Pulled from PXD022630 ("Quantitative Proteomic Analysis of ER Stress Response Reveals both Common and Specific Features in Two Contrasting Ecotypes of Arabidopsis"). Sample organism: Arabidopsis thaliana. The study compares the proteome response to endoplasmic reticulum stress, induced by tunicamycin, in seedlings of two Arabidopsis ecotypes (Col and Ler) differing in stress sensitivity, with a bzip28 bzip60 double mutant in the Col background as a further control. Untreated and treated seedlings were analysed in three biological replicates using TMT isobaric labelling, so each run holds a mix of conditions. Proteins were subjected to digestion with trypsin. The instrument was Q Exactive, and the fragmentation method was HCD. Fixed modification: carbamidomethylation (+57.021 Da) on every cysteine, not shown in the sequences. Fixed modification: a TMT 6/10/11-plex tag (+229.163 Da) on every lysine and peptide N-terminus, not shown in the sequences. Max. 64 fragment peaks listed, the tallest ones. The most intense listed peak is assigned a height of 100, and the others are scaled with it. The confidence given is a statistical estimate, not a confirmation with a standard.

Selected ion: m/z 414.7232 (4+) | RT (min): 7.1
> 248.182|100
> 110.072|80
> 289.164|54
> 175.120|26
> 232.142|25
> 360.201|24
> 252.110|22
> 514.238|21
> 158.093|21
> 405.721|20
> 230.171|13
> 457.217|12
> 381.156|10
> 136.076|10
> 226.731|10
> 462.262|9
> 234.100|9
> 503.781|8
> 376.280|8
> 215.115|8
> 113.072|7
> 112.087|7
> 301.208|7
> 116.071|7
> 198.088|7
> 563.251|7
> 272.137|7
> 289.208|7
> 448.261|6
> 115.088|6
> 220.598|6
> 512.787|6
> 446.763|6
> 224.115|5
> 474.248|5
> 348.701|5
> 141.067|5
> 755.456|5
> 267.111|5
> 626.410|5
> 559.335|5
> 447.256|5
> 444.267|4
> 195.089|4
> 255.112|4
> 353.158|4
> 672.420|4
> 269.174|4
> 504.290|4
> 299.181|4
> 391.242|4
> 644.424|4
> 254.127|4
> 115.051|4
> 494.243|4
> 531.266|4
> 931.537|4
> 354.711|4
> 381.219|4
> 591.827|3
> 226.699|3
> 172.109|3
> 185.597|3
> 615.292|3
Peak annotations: y1+ = 175.12; y2+ = 232.14; y3+ = 289.16; y4+ = 360.20; y5+ = 474.25; y6+ = 531.27; b6++ = 405.72; b7++ = 462.26; b8++ = 512.79; b10++ = 591.83; y1-NH3+ = 158.09; y2-NH3+ = 215.12; y3-NH3+ = 272.14; y6-NH3+ = 514.24; y7-NH3+ = 615.29; b8-H2O++ = 503.78; int GG = 115.05; int GH = 195.09; int HE = 267.11; imm(H) = 110.07; imm(R-NH3) = 112.09; tag ion = 230.17; b8-H2O++ isotope = 504.29
Interpretation: GGHELSLTTGNAGGR, probability 90%
Mods: only the fixed ones
Elemental formula: C65[13C]4H115N22[15N]O24
Calculated monoisotopic mass: 1654.8590 Da
Intensity explained: 51%
Cleavages seen: 9 of 14
Order taken from the database: G1-S6